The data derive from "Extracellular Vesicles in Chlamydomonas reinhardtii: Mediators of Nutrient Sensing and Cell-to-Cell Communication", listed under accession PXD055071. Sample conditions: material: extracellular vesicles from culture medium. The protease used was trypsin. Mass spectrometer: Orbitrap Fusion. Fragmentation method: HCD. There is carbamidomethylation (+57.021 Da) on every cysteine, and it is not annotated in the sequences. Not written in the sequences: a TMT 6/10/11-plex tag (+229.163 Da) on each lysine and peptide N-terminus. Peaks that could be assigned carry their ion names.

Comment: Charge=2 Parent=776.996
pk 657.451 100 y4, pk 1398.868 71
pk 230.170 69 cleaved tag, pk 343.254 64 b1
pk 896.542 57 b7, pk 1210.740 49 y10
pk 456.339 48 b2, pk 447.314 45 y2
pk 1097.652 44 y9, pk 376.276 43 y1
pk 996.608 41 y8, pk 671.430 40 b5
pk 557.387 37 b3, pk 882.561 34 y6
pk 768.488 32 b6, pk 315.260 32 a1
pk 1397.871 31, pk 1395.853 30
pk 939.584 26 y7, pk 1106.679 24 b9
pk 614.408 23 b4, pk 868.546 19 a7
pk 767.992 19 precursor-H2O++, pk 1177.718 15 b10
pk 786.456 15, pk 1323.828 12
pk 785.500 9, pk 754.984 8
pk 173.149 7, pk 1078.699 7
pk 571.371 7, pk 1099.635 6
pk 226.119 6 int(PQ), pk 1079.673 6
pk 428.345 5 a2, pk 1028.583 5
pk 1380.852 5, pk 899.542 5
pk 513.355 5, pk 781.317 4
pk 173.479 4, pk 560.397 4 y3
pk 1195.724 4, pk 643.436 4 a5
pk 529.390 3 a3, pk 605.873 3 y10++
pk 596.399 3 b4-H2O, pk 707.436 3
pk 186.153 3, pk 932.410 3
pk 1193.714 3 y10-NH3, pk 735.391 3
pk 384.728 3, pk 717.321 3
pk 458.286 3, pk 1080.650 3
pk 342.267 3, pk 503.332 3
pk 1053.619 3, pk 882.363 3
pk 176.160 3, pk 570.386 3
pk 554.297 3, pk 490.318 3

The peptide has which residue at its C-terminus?
That is lysine (K).

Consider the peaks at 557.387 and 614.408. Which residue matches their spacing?
gap=57.021; residue=glycine (G); residue mass=57.021

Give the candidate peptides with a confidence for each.
ILTGGPQPIAK (confidence 99%)

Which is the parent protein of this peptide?
phosphoenolpyruvate carboxykinase (ATP) (CHLRE_02g141400v5, A8J0N7), residues 586 to 596.

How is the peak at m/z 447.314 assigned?
m/z 447.314, ion y2, the last 2 residues (AK), charge 1+.